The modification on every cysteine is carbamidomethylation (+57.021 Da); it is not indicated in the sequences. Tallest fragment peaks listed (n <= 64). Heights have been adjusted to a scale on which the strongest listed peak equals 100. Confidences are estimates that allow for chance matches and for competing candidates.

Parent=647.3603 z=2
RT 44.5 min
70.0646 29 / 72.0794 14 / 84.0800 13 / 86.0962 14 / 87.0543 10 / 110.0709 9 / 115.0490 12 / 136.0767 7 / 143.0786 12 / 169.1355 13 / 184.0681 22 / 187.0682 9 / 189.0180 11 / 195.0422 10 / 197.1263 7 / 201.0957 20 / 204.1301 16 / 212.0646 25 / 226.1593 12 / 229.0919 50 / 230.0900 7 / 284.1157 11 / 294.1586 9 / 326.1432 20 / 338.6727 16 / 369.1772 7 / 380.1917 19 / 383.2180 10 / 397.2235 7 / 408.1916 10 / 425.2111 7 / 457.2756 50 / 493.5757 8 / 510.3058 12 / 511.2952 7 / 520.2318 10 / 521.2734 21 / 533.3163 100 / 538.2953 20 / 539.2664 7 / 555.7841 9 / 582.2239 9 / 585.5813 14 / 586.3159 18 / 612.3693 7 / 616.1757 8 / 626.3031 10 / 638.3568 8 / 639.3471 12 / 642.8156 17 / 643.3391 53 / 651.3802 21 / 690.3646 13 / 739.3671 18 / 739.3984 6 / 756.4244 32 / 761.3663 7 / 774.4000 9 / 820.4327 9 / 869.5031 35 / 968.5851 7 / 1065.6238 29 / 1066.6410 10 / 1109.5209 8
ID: NNPVIIGEPGVGK
How sure: tentative
Other contenders: NNPVLIGEPGVGK (tentative)
The sequence fits with Ile and with Leu.
Precursor neutral mass: 1292.706 Da
Interpreted peaks under the best match:
| m/z | ion |
|---|---|
| 70.0646 | imm P |
| 72.0794 | imm V |
| 84.0800 | imm K-NH3 |
| 86.0962 | imm L/I |
| 87.0543 | a1 |
| 187.0682 | int. GE |
| 197.1263 | int. PV |
| 201.0957 | a2 |
| 204.1301 | y2 |
| 212.0646 | b2-NH3 |
| 229.0919 | b2 |
| 326.1432 | b3 |
| 408.1916 | b4-NH3 |
| 425.2111 | b4 |
| 457.2756 | y5 |
| 521.2734 | b5-NH3 |
| 533.3163 | y11^2 |
| 538.2953 | b5 |
| 586.3159 | y6 |
| 626.3031 | y7-NH3 |
| 638.3568 | precursor-H2O^2 |
| 643.3391 | y7 |
| 651.3802 | b6 |
| 739.3984 | y8-NH3 |
| 756.4244 | y8 |
| 869.5031 | y9 |
| 1065.6238 | y11 |

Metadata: Sampled organism(s): Morus alba. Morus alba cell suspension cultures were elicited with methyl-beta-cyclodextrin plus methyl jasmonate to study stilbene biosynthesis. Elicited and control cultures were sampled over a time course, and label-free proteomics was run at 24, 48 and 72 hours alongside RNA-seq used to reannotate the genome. The sample: material: suspension culture cells; extract: total protein, phenol extraction, tryptic digest. Protease used: trypsin. The peptide ions were fragmented by CID; the mass spectrometer was 6550 iFunnel Q-TOF LC/MS.